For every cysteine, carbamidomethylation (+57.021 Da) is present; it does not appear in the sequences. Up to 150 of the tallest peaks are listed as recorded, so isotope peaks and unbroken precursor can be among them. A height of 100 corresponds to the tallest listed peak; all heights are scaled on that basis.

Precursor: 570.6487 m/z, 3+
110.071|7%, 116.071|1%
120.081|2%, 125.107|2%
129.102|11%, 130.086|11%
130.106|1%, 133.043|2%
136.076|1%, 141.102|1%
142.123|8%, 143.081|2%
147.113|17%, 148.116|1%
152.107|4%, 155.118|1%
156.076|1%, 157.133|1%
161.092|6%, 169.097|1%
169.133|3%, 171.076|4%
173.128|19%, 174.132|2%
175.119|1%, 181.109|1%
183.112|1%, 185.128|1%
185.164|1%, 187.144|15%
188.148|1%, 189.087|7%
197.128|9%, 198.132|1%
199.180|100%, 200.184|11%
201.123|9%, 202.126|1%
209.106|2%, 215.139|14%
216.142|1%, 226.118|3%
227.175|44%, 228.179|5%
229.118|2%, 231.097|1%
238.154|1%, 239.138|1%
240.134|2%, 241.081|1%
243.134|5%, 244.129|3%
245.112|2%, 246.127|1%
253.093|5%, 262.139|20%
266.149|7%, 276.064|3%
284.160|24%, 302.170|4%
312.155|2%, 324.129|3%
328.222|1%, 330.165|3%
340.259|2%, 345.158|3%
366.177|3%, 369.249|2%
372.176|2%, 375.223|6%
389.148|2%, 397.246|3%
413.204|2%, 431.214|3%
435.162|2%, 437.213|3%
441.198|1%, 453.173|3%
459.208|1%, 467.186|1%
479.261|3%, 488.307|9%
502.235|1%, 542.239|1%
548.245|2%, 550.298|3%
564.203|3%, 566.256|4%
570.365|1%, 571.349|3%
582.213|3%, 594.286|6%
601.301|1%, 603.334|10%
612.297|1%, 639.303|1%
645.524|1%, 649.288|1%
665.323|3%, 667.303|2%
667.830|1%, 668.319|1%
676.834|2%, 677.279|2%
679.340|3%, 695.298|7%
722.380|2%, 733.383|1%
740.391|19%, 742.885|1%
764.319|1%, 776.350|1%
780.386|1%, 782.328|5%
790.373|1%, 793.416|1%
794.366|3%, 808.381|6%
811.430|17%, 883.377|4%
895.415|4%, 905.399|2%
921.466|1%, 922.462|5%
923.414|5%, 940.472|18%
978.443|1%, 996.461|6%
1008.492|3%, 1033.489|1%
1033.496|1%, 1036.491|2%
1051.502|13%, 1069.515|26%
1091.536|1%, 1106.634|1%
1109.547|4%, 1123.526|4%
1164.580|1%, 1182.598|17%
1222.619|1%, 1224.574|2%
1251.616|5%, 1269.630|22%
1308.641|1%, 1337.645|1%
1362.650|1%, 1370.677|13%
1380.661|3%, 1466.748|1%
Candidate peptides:
1) LLLTSLEEAHDLLDK (99%)
Molecular formula: C76H128N18O26 | Intensity explained: 73% | Bond coverage: 13 of 14 | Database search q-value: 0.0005
Assignments: 110.07 is immonium H, 129.10 is y1-H2O, 130.09 is y1-NH3, 130.11 is y1-H2O M+1, 147.11 is y1, 148.12 is y1 M+1, 161.09 is internal TS-CO, 171.08 is internal TS-H2O, 173.13 is internal SL-CO, 174.13 is internal SL-CO M+1, 183.11 is internal SL-H2O, 187.14 is internal LT-CO, 188.15 is internal LT-CO M+1, 189.09 is internal TS, 197.13 is internal LT-H2O, 198.13 is internal LT-H2O M+1, 199.18 is a2, 200.18 is a2 M+1, 201.12 is internal SL, 202.13 is internal SL M+1, 215.14 is internal LT, 216.14 is internal LT M+1, 227.18 is b2, 228.18 is b2 M+1, 229.12 is internal DL, 243.13 is internal LE, 244.13 is y2-H2O, 245.11 is y2-NH3, 253.09 is internal HD, 262.14 is y2, 302.17 is y5^2, 312.16 is internal SLE-H2O, 324.13 is internal AHD, 328.22 is internal LLT, 330.17 is internal SLE, 340.26 is b3, 366.18 is internal HDL, 372.18 is internal LEE, 375.22 is y3, 431.21 is internal TSLE, 437.21 is internal AHDL, 453.17 is internal EAHD, 459.21 is internal SLEE, 467.19 is internal EEAH, 479.26 is internal HDLL, 488.31 is y4, 603.33 is y5, 676.83 is y12-H2O^2, 722.38 is y6-H2O, 733.38 is y13-H2O^2, 740.39 is y6, 793.42 is y7-H2O, 811.43 is y7, 922.46 is y8-H2O, 940.47 is y8, 1051.50 is y9-H2O, 1069.52 is y9, 1164.58 is y10-H2O, 1182.60 is y10, 1222.62 is b11, 1251.62 is y11-H2O, 1269.63 is y11, 1370.68 is y12, 1466.75 is y13-NH3

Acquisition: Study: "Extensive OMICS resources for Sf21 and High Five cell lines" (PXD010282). Organisms in this study: Spodoptera frugiperda and Trichoplusia ni. Conditions of this sample: strain: Sf21; material: cells; extract: tryptic peptides, high pH reversed-phase prefractionated; method: MaxQuant Andromeda peak list, HCD FTMS. Protease used: trypsin. Fragments with a clear isotope pattern were recalculated as singly charged ions.